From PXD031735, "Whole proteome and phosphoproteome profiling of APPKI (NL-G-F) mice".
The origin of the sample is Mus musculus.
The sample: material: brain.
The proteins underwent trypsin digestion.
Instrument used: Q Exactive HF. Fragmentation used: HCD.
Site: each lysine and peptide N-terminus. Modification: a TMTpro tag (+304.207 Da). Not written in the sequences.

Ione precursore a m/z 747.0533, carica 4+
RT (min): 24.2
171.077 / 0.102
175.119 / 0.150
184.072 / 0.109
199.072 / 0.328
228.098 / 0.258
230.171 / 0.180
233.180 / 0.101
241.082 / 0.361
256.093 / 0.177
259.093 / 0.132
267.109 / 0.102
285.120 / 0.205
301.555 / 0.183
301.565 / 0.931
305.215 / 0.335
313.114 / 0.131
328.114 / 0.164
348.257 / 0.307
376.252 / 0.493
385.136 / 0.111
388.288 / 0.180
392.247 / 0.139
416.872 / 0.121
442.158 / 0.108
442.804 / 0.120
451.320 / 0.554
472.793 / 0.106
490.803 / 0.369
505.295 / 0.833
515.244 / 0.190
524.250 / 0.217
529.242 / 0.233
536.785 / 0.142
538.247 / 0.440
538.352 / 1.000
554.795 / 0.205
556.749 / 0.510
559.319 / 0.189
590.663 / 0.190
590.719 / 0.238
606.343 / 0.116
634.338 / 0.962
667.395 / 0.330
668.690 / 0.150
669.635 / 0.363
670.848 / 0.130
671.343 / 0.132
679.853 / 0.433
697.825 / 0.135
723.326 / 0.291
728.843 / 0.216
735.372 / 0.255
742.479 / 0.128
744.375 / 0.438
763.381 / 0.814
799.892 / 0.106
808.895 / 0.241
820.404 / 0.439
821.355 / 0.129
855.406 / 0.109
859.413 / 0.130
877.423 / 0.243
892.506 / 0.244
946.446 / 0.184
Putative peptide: AEEEGGS[+79.9663]EEEGS[+79.9663]DRS[+79.9663]PQESK 0.95
Modified residues: phosphorylation on S7, phosphorylation on S12 and phosphorylation on S15
Molecular formula: C98[13C]14H182N27[15N]4O57P3
Theoretical neutral mass: 2984.1860 Da
Intensity explained: 42%
Bonds covered: 10 of 19
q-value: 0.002
Source protein: Neurofilament medium polypeptide (Nefm, P08553)
Location: 709-728
Precursor neutral mass: 2984.184 Da
Order not shown by the fragments: S7-S15, P16-Q17
Peak identities:
171.077 / 0.102 (none)
175.119 / 0.150 (none)
184.072 / 0.109 (none)
199.072 / 0.328 (none)
228.098 / 0.258 (none)
230.171 / 0.180 (none)
233.180 / 0.101 (none)
241.082 / 0.361 (none)
256.093 / 0.177 (none)
259.093 / 0.132 (none)
267.109 / 0.102 (none)
285.120 / 0.205 (none)
301.555 / 0.183 (none)
301.565 / 0.931 (none)
305.215 / 0.335 (cleaved tag)
313.114 / 0.131 (none)
328.114 / 0.164 (none)
348.257 / 0.307 (a1)
376.252 / 0.493 (b1)
385.136 / 0.111 (none)
388.288 / 0.180 (none)
392.247 / 0.139 (none)
416.872 / 0.121 (none)
442.158 / 0.108 (none)
442.804 / 0.120 (none)
451.320 / 0.554 (y1)
472.793 / 0.106 (none)
490.803 / 0.369 (none)
505.295 / 0.833 (b2)
515.244 / 0.190 (none)
524.250 / 0.217 (none)
529.242 / 0.233 (none)
536.785 / 0.142 (none)
538.247 / 0.440 (none)
538.352 / 1.000 (y2)
554.795 / 0.205 (none)
556.749 / 0.510 (none)
559.319 / 0.189 (y7-H3PO4(2+))
590.663 / 0.190 (none)
590.719 / 0.238 (none)
606.343 / 0.116 (a3)
634.338 / 0.962 (b3)
667.395 / 0.330 (y3)
668.690 / 0.150 (none)
669.635 / 0.363 (none)
670.848 / 0.130 (none)
671.343 / 0.132 (none)
679.853 / 0.433 (none)
697.825 / 0.135 (none)
723.326 / 0.291 (none)
728.843 / 0.216 (y10-H3PO4(2+))
735.372 / 0.255 (none)
742.479 / 0.128 (none)
744.375 / 0.438 (none)
763.381 / 0.814 (b4)
799.892 / 0.106 (none)
808.895 / 0.241 (none)
820.404 / 0.439 (b5)
821.355 / 0.129 (none)
855.406 / 0.109 (none)
859.413 / 0.130 (b6-H2O)
877.423 / 0.243 (b6)
892.506 / 0.244 (y5)
946.446 / 0.184 (b7-H3PO4)